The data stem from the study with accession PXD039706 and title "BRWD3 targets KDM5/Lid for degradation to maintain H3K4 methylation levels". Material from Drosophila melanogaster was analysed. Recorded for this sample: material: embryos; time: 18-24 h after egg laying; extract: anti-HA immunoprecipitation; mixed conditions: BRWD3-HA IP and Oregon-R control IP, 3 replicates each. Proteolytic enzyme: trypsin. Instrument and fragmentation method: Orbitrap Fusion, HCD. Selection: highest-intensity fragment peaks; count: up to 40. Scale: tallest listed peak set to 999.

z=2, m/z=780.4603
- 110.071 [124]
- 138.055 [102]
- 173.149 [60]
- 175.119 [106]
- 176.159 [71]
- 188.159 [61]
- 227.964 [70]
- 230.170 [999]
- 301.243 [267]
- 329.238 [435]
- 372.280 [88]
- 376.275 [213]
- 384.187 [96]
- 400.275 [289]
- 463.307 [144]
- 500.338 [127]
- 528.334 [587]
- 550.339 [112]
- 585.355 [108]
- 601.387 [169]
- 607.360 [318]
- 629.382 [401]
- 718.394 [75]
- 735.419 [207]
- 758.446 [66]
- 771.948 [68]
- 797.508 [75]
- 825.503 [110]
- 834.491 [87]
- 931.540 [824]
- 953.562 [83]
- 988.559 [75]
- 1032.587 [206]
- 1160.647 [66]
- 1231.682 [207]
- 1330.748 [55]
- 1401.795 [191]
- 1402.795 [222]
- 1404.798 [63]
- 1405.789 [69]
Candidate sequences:
1) (tmt)-VAQTPVQGSSK(tmt), 99%
Molecular formula: C62[13C]8H120N16[15N]2O21; Calculated mass: 1558.9085 Da; Share of listed intensity explained: 80%; Bonds covered: 10 of 10; Source protein: CTP synthase (Ctps, Q9VUL1); Protein's organism: Drosophila melanogaster; Observed mass: 1558.906 Da; Residues whose order the peaks leave open: none
Identified fragments: y1 376.275, y2 463.307, y3 550.339, y4 607.360, y5 735.419, y6 834.491, y7 931.540, y8 1032.587, y9 1160.647, y10 1231.682, b1 329.238, b2 400.275, b3 528.334, b4 629.382, b6 825.503, b7 953.562, y5-NH3 718.394, a1 301.243, a2 372.280, a3 500.338, a4 601.387, a6 797.508, prec-NH3(2+) 771.948, intact tag 230.170